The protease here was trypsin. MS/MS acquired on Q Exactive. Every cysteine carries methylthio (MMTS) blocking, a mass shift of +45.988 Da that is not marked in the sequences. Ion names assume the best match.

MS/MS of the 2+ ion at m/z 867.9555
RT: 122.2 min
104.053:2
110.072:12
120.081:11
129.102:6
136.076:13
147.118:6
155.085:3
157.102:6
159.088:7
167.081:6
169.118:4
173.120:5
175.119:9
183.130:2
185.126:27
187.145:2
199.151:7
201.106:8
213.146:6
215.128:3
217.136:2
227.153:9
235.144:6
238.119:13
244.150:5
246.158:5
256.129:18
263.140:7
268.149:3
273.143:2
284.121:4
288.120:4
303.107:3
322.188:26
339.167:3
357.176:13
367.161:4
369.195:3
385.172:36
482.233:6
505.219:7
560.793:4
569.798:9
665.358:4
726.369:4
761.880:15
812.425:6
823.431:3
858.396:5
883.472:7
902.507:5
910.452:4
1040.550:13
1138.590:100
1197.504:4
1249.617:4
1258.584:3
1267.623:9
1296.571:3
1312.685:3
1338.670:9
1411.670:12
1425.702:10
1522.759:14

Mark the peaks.
175.119 (y1), 322.188 (y2), 665.358 (y5), 812.425 (y6), 883.472 (y7), 1138.590 (y10), 569.798 (y10++), 1267.623 (y11), 1338.670 (y12), 1425.702 (y13), 1522.759 (y14), 761.880 (y14++), 560.793 (y10-H2O++), 1249.617 (y11-H2O), 238.119 (int PSA-H2O), 256.129 (int PSA), 288.120 (int SAE), 385.172 (int PSAE), 120.081 (immonium F)

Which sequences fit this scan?
LVPSAEPGTAFTLEFR, probability 0.99

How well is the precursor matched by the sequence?
The m/z calculates to 867.9567, so the error is -1.4 ppm.

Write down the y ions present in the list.
y1, y2, y5, y6, y7, y10, y11, y12, y13 and y14.

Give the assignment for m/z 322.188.
Assignment for m/z 322.188: y2, i.e. the last 2 residues (FR), charge 1+.

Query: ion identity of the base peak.
m/z 1138.590 is due to y10, that is, the last 10 residues (PGTAFTLEFR), charge 1+.